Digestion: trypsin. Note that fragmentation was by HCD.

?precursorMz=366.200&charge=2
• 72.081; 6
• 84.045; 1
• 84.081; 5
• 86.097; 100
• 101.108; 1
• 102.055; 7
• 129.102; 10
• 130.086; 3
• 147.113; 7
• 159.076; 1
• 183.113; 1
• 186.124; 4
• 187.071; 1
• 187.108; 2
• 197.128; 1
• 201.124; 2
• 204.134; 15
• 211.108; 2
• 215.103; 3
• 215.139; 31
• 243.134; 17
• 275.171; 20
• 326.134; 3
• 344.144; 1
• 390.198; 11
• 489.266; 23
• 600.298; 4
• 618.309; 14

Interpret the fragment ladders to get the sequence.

For the precursor at m/z 366.200 in charge state 2+, the neutral mass is 730.385 Da.

Take water plus a proton (19.018) as the start and read the y series from the C-terminus:
y1 147.113: +128.095 = K
y2 204.134: +57.021 = G
y3 275.171: +71.037 = A
y4 390.198: +115.027 = D
y5 489.266: +99.068 = V
y6 618.309: +129.043 = E
From the final y ion to the whole peptide (MH+): 113.08 = L/I

For the matched peptide, LEVDAGK, the calculated mass is 730.386 Da. These steps cannot tell L from I.

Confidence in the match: high, 99%
Peak identities:
- 72.08: V immonium
- 84.05: E-H2O immonium
- 84.08: K-NH3 immonium
- 86.10: L/I immonium
- 101.11: K immonium
- 102.06: E immonium
- 129.10: y1-H2O
- 130.09: y1-NH3
- 147.11: y1
- 159.08: internal DA-CO
- 186.12: y2-H2O
- 187.07: internal DA
- 187.11: y2-NH3
- 204.13: y2
- 215.10: internal VD
- 215.14: a2
- 243.13: b2
- 275.17: y3
- 326.13: internal EVD-H2O
- 344.14: internal EVD
- 390.20: y4
- 489.27: y5
- 600.30: y6-H2O
- 618.31: y6